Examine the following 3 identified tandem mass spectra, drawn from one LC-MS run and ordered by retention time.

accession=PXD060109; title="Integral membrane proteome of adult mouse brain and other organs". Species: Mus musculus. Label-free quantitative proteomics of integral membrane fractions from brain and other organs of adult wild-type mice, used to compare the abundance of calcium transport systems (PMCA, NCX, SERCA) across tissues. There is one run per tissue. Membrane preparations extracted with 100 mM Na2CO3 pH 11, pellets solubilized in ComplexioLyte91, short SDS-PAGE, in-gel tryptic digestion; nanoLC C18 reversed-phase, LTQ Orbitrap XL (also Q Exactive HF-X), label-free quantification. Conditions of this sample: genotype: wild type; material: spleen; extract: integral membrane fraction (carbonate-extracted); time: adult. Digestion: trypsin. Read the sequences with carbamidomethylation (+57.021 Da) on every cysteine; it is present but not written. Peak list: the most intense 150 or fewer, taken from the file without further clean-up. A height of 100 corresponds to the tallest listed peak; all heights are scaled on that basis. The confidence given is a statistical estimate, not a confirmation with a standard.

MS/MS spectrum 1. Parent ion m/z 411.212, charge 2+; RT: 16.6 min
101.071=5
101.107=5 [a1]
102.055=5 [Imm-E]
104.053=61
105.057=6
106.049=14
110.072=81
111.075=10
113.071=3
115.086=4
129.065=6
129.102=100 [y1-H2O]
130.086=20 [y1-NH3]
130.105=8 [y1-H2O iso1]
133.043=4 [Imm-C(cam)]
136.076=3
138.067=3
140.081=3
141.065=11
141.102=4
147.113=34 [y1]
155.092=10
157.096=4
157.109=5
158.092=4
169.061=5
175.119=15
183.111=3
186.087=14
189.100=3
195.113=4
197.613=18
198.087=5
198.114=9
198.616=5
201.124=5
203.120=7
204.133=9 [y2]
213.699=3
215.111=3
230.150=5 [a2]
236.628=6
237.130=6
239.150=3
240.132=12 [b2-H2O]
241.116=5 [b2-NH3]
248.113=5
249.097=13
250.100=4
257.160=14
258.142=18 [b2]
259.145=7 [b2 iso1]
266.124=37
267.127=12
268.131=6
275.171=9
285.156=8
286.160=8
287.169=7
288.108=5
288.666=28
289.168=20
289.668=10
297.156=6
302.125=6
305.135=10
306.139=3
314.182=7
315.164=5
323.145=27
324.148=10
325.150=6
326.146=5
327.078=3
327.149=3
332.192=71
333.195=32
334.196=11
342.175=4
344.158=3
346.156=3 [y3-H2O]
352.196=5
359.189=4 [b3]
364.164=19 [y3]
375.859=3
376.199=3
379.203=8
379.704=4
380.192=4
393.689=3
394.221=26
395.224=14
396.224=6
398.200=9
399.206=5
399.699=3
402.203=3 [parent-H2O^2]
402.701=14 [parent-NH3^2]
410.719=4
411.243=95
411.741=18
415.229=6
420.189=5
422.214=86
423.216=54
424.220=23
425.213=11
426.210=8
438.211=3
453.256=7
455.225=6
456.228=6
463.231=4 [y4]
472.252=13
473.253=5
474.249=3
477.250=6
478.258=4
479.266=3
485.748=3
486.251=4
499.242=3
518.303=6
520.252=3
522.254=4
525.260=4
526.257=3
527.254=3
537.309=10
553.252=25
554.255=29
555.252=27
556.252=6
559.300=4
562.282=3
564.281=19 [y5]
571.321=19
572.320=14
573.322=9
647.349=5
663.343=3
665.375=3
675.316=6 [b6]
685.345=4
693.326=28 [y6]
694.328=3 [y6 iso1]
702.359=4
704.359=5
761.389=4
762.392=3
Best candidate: KETVCGK [very strong]
Matched intensity: 19%

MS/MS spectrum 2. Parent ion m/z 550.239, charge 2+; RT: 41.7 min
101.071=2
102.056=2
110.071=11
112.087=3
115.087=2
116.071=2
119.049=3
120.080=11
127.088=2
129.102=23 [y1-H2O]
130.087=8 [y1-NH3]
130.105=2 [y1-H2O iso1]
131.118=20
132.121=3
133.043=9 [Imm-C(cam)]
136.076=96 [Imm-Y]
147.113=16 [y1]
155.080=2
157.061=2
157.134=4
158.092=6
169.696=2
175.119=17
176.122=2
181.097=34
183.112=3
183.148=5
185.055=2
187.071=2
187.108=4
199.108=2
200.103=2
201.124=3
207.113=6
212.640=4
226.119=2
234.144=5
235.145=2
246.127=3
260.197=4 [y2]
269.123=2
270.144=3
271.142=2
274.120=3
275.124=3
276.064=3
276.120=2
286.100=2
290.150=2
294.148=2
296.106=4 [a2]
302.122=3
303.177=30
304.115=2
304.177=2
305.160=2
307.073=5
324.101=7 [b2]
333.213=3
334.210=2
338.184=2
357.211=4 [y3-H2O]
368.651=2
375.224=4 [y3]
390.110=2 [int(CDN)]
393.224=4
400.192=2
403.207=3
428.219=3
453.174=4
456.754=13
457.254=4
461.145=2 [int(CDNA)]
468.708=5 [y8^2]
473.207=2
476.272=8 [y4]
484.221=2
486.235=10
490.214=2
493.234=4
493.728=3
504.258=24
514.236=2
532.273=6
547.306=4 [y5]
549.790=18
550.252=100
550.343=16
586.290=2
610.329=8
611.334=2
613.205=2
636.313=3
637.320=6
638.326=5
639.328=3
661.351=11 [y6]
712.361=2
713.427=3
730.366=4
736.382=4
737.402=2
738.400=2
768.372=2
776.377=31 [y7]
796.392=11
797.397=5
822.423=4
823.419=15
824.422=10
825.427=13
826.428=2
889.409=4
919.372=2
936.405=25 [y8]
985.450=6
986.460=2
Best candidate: YCDNATS(fo)LK [strong]
Matched intensity: 31%

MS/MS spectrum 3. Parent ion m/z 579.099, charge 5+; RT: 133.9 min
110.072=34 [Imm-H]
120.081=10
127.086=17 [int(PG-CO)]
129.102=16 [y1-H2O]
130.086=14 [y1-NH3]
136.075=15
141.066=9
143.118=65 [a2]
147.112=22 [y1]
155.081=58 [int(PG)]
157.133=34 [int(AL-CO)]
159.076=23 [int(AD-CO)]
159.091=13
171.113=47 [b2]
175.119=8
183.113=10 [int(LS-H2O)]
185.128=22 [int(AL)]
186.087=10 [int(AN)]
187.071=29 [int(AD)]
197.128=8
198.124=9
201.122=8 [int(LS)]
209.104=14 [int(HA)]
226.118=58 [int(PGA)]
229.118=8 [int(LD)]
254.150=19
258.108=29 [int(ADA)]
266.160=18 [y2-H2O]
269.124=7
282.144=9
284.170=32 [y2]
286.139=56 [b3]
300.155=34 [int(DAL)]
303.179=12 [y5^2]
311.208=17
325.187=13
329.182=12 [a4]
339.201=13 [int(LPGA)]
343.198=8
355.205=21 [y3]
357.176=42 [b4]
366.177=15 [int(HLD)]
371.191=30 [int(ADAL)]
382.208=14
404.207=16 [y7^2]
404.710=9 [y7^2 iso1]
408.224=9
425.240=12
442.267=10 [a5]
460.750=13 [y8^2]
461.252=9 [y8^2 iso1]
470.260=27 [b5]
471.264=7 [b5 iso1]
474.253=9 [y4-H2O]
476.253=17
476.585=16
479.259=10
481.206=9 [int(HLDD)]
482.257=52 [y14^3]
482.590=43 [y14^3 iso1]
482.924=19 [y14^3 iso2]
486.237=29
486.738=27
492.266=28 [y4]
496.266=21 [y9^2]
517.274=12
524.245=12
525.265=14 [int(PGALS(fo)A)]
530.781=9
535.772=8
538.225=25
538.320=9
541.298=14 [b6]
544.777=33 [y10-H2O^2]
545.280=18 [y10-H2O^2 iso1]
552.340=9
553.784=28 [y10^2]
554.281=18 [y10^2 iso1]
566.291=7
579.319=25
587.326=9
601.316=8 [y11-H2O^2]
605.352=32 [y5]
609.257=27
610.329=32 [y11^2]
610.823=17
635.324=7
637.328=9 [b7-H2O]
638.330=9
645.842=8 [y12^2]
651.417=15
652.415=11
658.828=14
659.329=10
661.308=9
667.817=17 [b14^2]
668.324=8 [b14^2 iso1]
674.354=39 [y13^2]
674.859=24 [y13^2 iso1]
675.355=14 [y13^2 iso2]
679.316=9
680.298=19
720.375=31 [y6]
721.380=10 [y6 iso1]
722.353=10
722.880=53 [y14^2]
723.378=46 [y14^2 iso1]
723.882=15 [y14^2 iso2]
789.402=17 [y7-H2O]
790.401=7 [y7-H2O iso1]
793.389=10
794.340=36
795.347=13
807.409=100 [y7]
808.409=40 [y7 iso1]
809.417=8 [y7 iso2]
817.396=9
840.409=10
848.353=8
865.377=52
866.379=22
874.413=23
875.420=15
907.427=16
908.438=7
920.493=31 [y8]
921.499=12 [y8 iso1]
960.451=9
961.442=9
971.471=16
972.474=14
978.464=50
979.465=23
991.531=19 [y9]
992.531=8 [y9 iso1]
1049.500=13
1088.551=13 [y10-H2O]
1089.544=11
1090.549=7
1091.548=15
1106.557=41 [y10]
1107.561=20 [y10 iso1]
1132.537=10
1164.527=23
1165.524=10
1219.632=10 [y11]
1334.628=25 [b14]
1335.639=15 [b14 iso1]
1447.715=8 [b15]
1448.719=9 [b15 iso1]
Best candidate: VADALANAAGHLDDLPGALS(fo)ALSDLHAHK [strong]
Matched intensity: 66%